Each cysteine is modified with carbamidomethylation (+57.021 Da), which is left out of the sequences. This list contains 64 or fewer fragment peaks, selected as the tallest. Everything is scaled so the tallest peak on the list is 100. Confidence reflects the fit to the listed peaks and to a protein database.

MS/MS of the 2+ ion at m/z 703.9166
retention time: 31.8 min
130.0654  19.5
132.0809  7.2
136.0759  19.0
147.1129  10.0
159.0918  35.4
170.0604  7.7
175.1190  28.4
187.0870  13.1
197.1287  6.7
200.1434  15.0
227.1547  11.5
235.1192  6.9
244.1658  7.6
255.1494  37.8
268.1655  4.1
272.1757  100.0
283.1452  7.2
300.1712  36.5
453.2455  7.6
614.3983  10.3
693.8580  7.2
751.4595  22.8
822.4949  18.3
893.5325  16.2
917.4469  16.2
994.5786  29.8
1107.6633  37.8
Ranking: {"WILTAAHTLRPK": "very high"}
Modifications: none; Formula: C66H107N19O15; Precursor mass error: -0.5 ppm; Explained intensity: 60%; Cleavages seen: 8 of 11; Source protein: Complement C1r subcomponent (C1R, F6Z5L1); Species: Equus caballus
Annotation:
y1 +K	147.1129
y2 +P	244.1658
y5 +TLR	614.3983
y6 +H	751.4595
y7 +A	822.4949
y8 +A	893.5325
y9 +T	994.5786
y10 +L	1107.6633
b2 +WI	300.1712
a2	272.1757
imm W	159.0918

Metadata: The sample was sourced from Equus caballus. Recorded for this sample: material: synovial fluid; health: osteoarthritis; extract: ProteoMiner low-abundance protein enrichment, on-bead tryptic digest. Protein digestion was performed with trypsin. MS used: Q Exactive.